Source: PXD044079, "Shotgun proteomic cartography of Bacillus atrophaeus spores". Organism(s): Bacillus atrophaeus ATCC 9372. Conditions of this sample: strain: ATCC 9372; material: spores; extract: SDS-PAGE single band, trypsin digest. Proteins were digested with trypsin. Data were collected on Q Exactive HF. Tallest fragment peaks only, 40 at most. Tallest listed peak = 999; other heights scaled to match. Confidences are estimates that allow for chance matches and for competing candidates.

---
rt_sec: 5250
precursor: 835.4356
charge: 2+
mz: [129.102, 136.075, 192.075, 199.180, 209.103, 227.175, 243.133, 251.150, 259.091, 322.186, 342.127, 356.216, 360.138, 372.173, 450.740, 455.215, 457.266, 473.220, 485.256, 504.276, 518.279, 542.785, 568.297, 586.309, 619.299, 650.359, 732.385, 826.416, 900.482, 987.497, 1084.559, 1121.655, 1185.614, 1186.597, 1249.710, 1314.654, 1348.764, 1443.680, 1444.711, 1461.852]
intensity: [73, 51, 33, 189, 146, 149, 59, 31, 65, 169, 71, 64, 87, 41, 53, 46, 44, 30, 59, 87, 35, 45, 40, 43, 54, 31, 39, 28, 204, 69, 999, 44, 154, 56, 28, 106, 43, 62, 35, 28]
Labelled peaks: {"y4": 504.276, "y5": 619.299, "y6": 732.385, "y8": 900.482, "y8 2+": 450.740, "y9": 987.497, "y10": 1084.559, "y10 2+": 542.785, "y11": 1185.614, "y12": 1314.654, "y13": 1443.680, "b2": 227.175, "b3": 356.216, "b4": 485.256, "b5": 586.309, "b5-H2O": 568.297, "a2": 199.180, "a4": 457.266, "precursor-H2O 2+": 826.416, "internal LE": 243.133, "internal EE": 259.091, "internal EET-H2O": 342.127, "internal EET": 360.138, "internal LEE": 372.173, "internal LEET": 473.220}
Suggested sequence: LLEETPSPALDSEIR, probability 99%
Calculated monoisotopic mass: 1668.8570 Da
Bond coverage: 9 of 14
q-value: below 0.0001
Protein: Biotin carboxylase (BATR1942_10485, A0ABN3ZAQ7)
Protein positions: 238-252
Taxon: Bacillus atrophaeus